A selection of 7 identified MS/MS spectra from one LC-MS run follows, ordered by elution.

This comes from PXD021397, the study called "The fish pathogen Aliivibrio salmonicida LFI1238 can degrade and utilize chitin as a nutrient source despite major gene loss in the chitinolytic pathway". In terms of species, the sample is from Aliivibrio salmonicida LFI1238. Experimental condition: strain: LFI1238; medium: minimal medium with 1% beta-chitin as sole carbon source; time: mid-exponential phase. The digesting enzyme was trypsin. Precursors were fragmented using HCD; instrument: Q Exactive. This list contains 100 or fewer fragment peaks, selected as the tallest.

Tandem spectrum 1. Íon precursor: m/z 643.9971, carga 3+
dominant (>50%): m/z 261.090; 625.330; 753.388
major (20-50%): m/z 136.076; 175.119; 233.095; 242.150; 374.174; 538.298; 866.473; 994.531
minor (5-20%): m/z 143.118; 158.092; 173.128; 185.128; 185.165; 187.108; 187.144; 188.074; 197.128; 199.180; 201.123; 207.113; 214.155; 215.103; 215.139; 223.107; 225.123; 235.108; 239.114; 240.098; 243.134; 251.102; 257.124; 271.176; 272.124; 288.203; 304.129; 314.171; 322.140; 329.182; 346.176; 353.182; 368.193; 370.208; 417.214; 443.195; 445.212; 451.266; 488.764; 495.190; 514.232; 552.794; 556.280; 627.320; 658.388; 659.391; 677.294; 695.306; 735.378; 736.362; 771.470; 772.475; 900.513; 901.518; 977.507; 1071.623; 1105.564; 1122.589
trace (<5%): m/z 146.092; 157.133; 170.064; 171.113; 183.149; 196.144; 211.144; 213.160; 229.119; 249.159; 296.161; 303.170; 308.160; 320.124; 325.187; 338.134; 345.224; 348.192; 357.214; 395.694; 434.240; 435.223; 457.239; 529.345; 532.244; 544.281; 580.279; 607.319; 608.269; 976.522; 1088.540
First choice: MEIAYSLQQIQSSYIR [0.99]
Calculated mass: 1928.9666 Da
Measured neutral mass: 1928.969 Da
Peak labels:
- Y immonium, 136.076
- int(IA-CO), 157.133
- y1-NH3, 158.092
- int(SL-CO), 173.128
- y1, 175.119
- int(IA), 185.128
- int(SL), 201.123
- int(AY-CO), 207.113
- int(LQ-CO), 214.155
- int(EI-CO), 215.139
- int(YS-CO), 223.107
- int(EI-H2O), 225.123
- a2, 233.095
- int(AY), 235.108
- int(LQ), 242.150
- int(EI), 243.134
- int(YS), 251.102
- int(QQ), 257.124
- b2, 261.090
- y2-NH3, 271.176
- y2, 288.203
- int(EIA-H2O), 296.161
- int(AYS-H2O), 304.129
- int(EIA), 314.171
- int(SSY-H2O), 320.124
- int(AYS), 322.140
- int(SLQ), 329.182
- int(SSY), 338.134
- a3, 346.176
- int(IAY), 348.192
- y6-H2O++, 368.193
- int(LQQ), 370.208
- b3, 374.174
- a4, 417.214
- y3-NH3, 434.240
- int(IAYS), 435.223
- b4, 445.212
- y3, 451.266
- int(SLQQ), 457.239
- y8-H2O++, 488.764
- y4, 538.298
- y9-H2O++, 552.794
- a5, 580.279
- y5-H2O, 607.319
- b5, 608.269
- y5, 625.330
- b6-H2O, 677.294
- b6, 695.306
- y6-H2O, 735.378
- y6-NH3, 736.362
- y6, 753.388
- y7, 866.473
- y8-H2O, 976.522
- y8-NH3, 977.507
- y8, 994.531
- y9-NH3, 1105.564
- y9, 1122.589
Looks chimeric with: DVGIEIEAIAVR, 2+, precursor 642.86. Ions: b2 215.103, b3 272.124, y3 345.224, y5 529.345, y6 658.388, y7 771.470, y8 900.513

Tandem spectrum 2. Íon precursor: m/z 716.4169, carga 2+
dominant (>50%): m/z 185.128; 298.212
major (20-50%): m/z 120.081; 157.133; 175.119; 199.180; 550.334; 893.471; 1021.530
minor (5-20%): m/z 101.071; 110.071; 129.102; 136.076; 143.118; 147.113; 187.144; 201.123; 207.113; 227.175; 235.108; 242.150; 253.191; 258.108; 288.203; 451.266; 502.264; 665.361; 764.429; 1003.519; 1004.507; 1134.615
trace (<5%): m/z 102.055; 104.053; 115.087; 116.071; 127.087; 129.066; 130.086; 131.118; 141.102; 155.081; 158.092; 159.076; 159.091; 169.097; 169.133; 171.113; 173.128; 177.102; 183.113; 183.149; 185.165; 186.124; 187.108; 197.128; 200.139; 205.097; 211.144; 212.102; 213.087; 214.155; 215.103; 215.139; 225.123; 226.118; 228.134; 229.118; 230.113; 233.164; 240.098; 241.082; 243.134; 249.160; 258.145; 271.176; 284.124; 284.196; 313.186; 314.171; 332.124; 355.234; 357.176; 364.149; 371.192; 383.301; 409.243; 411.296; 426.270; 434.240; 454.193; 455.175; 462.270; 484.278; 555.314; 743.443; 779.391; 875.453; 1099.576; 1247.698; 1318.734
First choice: IALLQEVDVYIR [0.99]
Calculated mass: 1430.8133 Da
Measured neutral mass: 1430.819 Da
Peak labels:
- Q immonium, 101.071
- E immonium, 102.055
- Y immonium, 136.076
- a2, 157.133
- y1-NH3, 158.092
- y1, 175.119
- b2, 185.128
- int(VD-CO), 187.108
- int(LL-CO), 199.180
- int(EV-CO), 201.123
- int(LQ-CO), 214.155
- int(VD), 215.103
- int(LL), 227.175
- int(EV), 229.118
- int(QE-CO), 230.113
- int(QE-H2O), 240.098
- int(LQ), 242.150
- int(QE), 258.108
- y2-NH3, 271.176
- y2, 288.203
- b3, 298.212
- int(VDV), 314.171
- int(LLQ), 355.234
- int(QEV), 357.176
- int(LQE), 371.192
- a4, 383.301
- b4, 411.296
- int(ALLQ), 426.270
- y3-NH3, 434.240
- y3, 451.266
- int(LLQE), 484.278
- y8-H2O++, 502.264
- y4, 550.334
- y5, 665.361
- y6, 764.429
- y7-H2O, 875.453
- y7, 893.471
- y8-H2O, 1003.519
- y8-NH3, 1004.507
- y8, 1021.530
- y9, 1134.615
- y10, 1247.698
- y11, 1318.734

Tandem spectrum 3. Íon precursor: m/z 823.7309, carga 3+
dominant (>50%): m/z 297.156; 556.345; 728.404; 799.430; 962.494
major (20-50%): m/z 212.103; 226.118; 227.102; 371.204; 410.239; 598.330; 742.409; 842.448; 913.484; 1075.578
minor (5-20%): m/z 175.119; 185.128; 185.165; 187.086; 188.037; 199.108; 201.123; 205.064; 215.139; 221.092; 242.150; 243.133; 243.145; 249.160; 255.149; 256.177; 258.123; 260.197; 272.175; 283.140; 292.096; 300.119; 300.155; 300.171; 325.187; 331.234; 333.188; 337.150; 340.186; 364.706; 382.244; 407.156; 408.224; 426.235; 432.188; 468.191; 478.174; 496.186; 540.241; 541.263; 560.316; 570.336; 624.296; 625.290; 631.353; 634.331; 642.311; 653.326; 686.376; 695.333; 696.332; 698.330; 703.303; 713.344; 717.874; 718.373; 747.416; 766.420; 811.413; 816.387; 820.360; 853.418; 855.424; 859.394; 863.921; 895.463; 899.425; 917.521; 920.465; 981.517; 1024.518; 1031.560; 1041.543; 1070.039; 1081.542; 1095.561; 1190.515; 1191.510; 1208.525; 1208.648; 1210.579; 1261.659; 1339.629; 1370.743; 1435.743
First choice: GM[+15.9949]SGFPNLTDTAWLYGGEPQAIK [0.99]
Calculated mass: 2468.1682 Da
Measured neutral mass: 2468.171 Da
Peak labels:
- b2, 205.064
- y2, 260.197
- b3, 292.096
- int(PQA), 297.156
- int(PNL), 325.187
- y3, 331.234
- int(YGGE), 407.156
- int(PQAI), 410.239
- int(PNLT), 426.235
- b5-CH4SO, 432.188
- a5, 468.191
- b5-H2O, 478.174
- b5, 496.186
- int(PNLTD), 541.263
- y5, 556.345
- int(PNLTDT), 642.311
- y7, 742.409
- y8, 799.430
- b8, 820.360
- y9, 962.494
- y10, 1075.578
- b12-H2O, 1190.515
- b12-H2O iso1, 1191.510
- b12, 1208.525
- y11, 1261.659
Looks chimeric with: VIPELNGLLTGM[+15.9949]AFR, 2+, precursor 823.95. Ions: y1 175.119, y6 698.330, y7 811.413, y9 981.517, y10 1095.561, y11 1208.648

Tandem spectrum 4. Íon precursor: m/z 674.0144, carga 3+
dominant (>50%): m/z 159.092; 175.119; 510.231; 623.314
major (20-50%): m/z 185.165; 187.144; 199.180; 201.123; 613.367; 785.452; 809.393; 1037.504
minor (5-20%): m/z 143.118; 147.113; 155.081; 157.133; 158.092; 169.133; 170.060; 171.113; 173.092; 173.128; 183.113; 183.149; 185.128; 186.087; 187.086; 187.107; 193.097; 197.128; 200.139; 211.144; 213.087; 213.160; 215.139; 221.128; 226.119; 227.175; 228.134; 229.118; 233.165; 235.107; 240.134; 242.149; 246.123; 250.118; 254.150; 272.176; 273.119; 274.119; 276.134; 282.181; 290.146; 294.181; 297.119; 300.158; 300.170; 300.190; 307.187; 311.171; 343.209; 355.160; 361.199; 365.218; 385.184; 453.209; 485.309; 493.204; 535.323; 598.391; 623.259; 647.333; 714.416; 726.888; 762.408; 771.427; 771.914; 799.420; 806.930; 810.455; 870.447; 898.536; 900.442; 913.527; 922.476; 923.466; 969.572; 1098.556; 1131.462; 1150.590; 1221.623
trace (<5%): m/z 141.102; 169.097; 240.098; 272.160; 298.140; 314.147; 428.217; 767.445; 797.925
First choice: IVSWGQQAIDLWIGYDR [0.99]
Calculated mass: 2019.0214 Da
Measured neutral mass: 2019.021 Da
Peak labels:
- int(IG-CO), 143.118
- int(AI-CO), 157.133
- y1-NH3, 158.092
- W immonium, 159.092
- int(VS-H2O), 169.097
- int(IG), 171.113
- y1, 175.119
- int(AI), 185.128
- a2, 185.165
- int(GQ), 186.087
- int(VS), 187.107
- int(ID-CO), 201.123
- b2, 213.160
- int(ID), 229.118
- int(SW-CO), 246.123
- int(LW-CO), 272.176
- y2-NH3, 273.119
- int(SW), 274.119
- b3-H2O, 282.181
- y2, 290.146
- int(LW), 300.170
- b3, 300.190
- int(GQQ), 314.147
- int(GQQA), 385.184
- int(QAID), 428.217
- y3, 453.209
- y4-NH3, 493.204
- y4, 510.231
- y5, 623.314
- y6, 809.393
- b8, 870.447
- y7, 922.476
- y8, 1037.504
- b10, 1098.556
- y9, 1150.590
- y10, 1221.623

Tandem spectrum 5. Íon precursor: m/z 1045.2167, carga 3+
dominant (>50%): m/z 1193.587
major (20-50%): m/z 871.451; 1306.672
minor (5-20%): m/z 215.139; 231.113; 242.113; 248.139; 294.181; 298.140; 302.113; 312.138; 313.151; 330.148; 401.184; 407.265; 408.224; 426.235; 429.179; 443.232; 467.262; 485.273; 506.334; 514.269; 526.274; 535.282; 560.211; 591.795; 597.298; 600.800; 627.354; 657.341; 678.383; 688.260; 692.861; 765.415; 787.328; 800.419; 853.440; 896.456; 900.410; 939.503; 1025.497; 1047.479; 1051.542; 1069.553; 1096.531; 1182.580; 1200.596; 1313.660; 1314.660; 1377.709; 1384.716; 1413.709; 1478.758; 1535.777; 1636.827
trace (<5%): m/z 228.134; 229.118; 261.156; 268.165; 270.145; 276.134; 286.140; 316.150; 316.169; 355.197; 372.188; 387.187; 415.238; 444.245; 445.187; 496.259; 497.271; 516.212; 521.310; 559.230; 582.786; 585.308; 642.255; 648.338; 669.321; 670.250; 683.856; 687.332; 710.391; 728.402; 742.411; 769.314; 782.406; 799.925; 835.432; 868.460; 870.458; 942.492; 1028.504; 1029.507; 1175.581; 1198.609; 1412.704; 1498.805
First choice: EGGKLSDLAPTMLALTGTAIPAEMSGDVLFK [0.90]
Calculated mass: 3132.6087 Da
Measured neutral mass: 3132.628 Da
Peak labels:
- int(LT), 215.139
- int(DL), 229.118
- int(APT), 270.145
- y2, 294.181
- int(PAE), 298.140
- int(PTM-H2O), 312.138
- int(LSD), 316.150
- int(MLA), 316.169
- int(PTM), 330.148
- b4, 372.188
- int(SDLA), 387.187
- int(APTM), 401.184
- y3, 407.265
- int(PAEM), 429.179
- int(PTML), 443.232
- int(KLSD), 444.245
- b5-H2O, 467.262
- b5, 485.273
- y4, 506.334
- int(PTMLA), 514.269
- int(PAEMS), 516.212
- b11-H2O++, 526.274
- b11++, 535.282
- b12-H2O++, 591.795
- y11++, 597.298
- b12++, 600.800
- int(PTMLAL), 627.354
- b13-H2O++, 648.338
- b13++, 657.341
- b7-H2O, 669.321
- y6, 678.383
- b14-H2O++, 683.856
- b7, 687.332
- b14++, 692.861
- y7, 765.415
- b8-H2O, 782.406
- b16++, 799.925
- b8, 800.419
- b9-H2O, 853.440
- b9, 871.451
- y8, 896.456
- y9, 1025.497
- b11-H2O, 1051.542
- b11, 1069.553
- y10, 1096.531
- y11-H2O, 1175.581
- b12-H2O, 1182.580
- y11, 1193.587
- b12, 1200.596
- y12, 1306.672
- b27++, 1314.660
- y13, 1377.709
- b14, 1384.716
- y14, 1478.758
- y15, 1535.777
- y16, 1636.827
Looks chimeric with: QFWDVVDGLYNTELFNK, 2+, precursor 1044.51. Ions: y2 261.156, b2 276.134, y3 408.224, y4 521.310, y8 1028.504, y10 1198.609, y12 1412.704

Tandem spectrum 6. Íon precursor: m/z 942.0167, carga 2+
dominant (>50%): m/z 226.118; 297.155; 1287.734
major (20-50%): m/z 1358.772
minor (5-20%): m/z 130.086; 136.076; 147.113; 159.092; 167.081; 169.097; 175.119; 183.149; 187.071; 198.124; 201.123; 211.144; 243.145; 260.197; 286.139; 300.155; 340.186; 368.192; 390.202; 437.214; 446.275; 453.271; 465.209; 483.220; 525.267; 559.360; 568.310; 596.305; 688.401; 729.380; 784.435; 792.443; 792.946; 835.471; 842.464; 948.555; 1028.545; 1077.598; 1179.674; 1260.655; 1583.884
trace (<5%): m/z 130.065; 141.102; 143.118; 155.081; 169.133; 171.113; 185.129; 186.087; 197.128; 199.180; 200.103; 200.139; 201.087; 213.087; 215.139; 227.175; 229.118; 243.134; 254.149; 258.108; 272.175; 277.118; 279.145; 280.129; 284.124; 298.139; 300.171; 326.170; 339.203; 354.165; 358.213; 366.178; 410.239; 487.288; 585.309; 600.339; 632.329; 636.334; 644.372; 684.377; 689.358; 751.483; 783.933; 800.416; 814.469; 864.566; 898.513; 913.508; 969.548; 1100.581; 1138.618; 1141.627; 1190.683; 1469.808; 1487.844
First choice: ADLPQAPIELFELWLK [0.99]
Calculated mass: 1882.0240 Da
Measured neutral mass: 1882.019 Da
Peak labels:
- y1-NH3, 130.086
- y1, 147.113
- W immonium, 159.092
- b2, 187.071
- y2, 260.197
- int(PQA), 297.155
- b3, 300.155
- int(DLP), 326.170
- int(LPQ), 339.203
- int(PIE), 340.186
- int(ELF), 390.202
- int(LPQA), 410.239
- y3, 446.275
- int(PIEL), 453.271
- b5, 525.267
- y4, 559.360
- a6, 568.310
- b6, 596.305
- int(PIELF), 600.339
- int(PQAPIE), 636.334
- y10++, 644.372
- y5, 688.401
- int(PIELFE), 729.380
- y13-NH3++, 783.933
- y13-NH3++ iso1, 784.435
- y13++, 792.443
- y13++ iso1, 792.946
- y6, 835.471
- y7, 948.555
- y8, 1077.598
- y9, 1190.683
- y10, 1287.734
- y11, 1358.772
- y12-NH3, 1469.808
- y13, 1583.884

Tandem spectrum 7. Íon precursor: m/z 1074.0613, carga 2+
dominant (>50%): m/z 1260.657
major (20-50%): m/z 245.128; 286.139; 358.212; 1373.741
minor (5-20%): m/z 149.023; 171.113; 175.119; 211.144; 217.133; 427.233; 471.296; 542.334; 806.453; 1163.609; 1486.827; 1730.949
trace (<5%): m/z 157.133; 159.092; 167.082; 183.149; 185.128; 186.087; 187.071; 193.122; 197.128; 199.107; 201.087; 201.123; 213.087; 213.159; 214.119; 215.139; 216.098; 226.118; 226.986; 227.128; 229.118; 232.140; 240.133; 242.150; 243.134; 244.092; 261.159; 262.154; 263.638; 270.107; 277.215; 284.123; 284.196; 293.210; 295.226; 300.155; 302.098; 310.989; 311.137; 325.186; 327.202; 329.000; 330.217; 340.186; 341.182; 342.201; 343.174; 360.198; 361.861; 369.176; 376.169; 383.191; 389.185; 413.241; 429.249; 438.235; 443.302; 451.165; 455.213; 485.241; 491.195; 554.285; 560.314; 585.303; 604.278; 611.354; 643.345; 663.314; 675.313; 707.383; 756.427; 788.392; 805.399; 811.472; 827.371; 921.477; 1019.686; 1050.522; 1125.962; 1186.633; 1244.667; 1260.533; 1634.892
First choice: AVDMPFLLPIEDVFSIQGR [0.99]
Calculated mass: 2146.1133 Da
Measured neutral mass: 2146.108 Da
Peak labels:
- b2, 171.113
- y1, 175.119
- int(LP-CO), 183.149
- int(QG), 186.087
- int(SI), 201.123
- int(LP), 211.144
- int(IE-CO), 215.139
- int(PF-CO), 217.133
- y2, 232.140
- int(IQ), 242.150
- int(IE), 243.134
- int(PF), 245.128
- int(FL), 261.159
- b3, 286.139
- int(PIE), 340.186
- y3-NH3, 343.174
- int(PFL), 358.212
- y3, 360.198
- int(MPF), 376.169
- int(PIED), 455.213
- int(PFLL), 471.296
- int(DMPF), 491.195
- int(PIEDV), 554.285
- y5, 560.314
- y6, 707.383
- y7, 806.453
- y8, 921.477
- y9, 1050.522
- y10, 1163.609
- y11, 1260.657
- y12, 1373.741
- y13, 1486.827
- y15, 1730.949